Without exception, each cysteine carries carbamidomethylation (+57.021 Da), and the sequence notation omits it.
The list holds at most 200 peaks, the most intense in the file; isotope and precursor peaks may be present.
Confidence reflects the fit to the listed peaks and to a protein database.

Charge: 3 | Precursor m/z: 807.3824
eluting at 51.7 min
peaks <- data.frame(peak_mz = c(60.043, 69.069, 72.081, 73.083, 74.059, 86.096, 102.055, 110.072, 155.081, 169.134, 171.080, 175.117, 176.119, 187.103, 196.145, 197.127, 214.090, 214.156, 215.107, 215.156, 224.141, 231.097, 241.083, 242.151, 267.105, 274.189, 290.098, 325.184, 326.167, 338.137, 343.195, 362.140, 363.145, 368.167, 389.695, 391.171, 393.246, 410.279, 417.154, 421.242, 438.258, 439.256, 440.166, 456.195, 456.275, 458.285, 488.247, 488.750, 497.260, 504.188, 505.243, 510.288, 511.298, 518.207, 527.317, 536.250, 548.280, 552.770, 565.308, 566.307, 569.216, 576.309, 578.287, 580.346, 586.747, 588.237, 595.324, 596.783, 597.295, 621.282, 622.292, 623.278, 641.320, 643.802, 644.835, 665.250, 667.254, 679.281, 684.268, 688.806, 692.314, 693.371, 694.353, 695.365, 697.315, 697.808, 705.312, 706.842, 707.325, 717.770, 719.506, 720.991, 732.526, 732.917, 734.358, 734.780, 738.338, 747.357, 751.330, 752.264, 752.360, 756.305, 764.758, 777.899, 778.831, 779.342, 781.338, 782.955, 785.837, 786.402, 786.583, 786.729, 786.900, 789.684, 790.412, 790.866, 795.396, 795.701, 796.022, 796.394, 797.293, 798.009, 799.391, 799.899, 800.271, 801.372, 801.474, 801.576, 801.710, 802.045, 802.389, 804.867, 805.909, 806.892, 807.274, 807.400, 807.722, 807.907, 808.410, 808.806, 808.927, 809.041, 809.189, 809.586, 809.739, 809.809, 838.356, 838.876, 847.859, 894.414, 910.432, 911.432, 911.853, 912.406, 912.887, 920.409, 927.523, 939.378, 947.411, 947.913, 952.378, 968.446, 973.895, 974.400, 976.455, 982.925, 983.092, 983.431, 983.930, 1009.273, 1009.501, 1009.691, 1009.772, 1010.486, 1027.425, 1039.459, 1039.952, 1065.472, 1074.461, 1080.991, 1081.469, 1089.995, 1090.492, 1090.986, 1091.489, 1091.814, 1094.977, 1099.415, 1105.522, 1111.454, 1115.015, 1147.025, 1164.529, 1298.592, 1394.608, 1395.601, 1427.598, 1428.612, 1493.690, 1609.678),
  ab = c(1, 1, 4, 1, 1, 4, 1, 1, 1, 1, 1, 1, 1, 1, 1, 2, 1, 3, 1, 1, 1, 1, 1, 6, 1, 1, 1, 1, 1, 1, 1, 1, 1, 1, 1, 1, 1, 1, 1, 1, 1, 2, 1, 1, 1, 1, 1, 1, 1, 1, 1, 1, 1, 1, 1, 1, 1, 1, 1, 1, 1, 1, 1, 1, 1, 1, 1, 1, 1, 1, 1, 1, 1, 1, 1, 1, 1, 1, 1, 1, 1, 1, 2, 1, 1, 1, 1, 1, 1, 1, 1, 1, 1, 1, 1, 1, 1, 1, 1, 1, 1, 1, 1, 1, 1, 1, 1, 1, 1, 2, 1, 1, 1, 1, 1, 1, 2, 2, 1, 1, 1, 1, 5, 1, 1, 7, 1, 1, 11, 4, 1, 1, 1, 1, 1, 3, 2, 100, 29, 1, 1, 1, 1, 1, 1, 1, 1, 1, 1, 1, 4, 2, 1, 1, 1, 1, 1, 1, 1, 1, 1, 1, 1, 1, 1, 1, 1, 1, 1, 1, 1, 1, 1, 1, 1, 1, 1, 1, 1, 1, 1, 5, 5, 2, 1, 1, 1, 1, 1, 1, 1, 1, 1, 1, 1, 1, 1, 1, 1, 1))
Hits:
* QLTIAAEHEESSDVDTEQYVR (confident, 99%)
Monoisotopic mass: 2419.1139 Da; Mass error: +4.7 ppm; Matched intensity: 32%; Bond coverage: 14 of 20; Source protein: Heat-shock protein Hsp20 (hsp20, I3R1P1); Neutral mass: 2419.125 Da; Order not fixed by the main ion series: Q1-L2, A6-H8, S11-D13, Q18-Y19
Peaks accounted for: 801.710 = prec-H2O^3+ isotope, 801.372 = prec-H2O^3+, 242.151 = b(2), 1090.492 = y(19)^2+ isotope, 1089.995 = y(19)^2+, 86.096 = L/I immonium, 802.045 = prec-H2O^3+ 2nd isotope, 72.081 = V immonium, 910.432 = y(7), 214.156 = a(2), 795.396 = y(6), 439.256 = b(4)-NH3, 1090.986 = y(19)^2+ 2nd isotope, 694.353 = y(5), 911.432 = y(7) isotope, 325.184 = b(3)-H2O, 983.930 = y(17)^2+ 2nd isotope, 596.783 = b(11)-NH3^2+, 982.925 = y(17)^2+, 947.411 = y(16)^2+, 983.431 = y(17)^2+ isotope, 175.117 = y(1), 974.400 = y(17)-NH3^2+, 1039.459 = y(18)^2+, 697.315 = b(13)-H2O^2+, 505.243 = y(8)^2+, 565.308 = y(4), 580.346 = b(6)-H2O, 60.043 = S immonium, 290.098 = internal-SSD, 510.288 = b(5)-NH3, 274.189 = y(2), 1091.489 = y(19)^2+ 3rd isotope, 231.097 = internal-TE, 796.394 = y(6) isotope, 1080.991 = y(19)-H2O^2+, 1065.472 = b(19)-NH3^2+, 456.275 = b(4), 102.055 = E immonium, 488.750 = b(9)-NH3^2+, 74.059 = T immonium, 497.260 = b(9)^2+, 326.167 = b(3)-NH3, 697.808 = b(13)-NH3^2+, 488.247 = b(9)-H2O^2+, 224.141 = b(2)-H2O, 1039.952 = y(18)^2+ isotope, 1394.608 = b(13)-NH3, 1395.601 = b(13)-NH3 isotope, 343.195 = b(3), 947.913 = y(16)^2+ isotope, 389.695 = y(6)-NH3^2+, 552.770 = b(10)-H2O^2+, 778.831 = y(13)^2+, 110.072 = H immonium, 566.307 = y(4) isotope, 838.356 = y(14)-H2O^2+, 976.455 = b(9)-NH3, 548.280 = y(4)-NH3, 1493.690 = b(14)-NH3, 1115.015 = b(20)-NH3^2+, 527.317 = b(5), 1009.501 = y(8), 1298.592 = y(11), 705.312 = y(12)-H2O^2+, 804.867 = b(15)-NH3^2+, 1105.522 = b(10)-NH3, 1081.469 = y(19)-NH3^2+

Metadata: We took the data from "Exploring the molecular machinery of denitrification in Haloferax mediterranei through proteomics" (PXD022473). Material from Haloferax mediterranei ATCC 33500 was analysed. Experimental condition: strain: R-4 (ATCC 33500); material: membrane fraction (detergent micelles); genotype: wild type; treatment: anaerobic with 50 mM nitrate (denitrifying); time: 6 days anaerobic incubation; medium: 20% salt water with 0.5% yeast extract; extract: Triton X-100 solubilised membrane proteins; method: reversed-phase peptide LC, positive ESI QTOF, Auto MS/MS. Protease for the digest: trypsin. The fragmentation method was CID.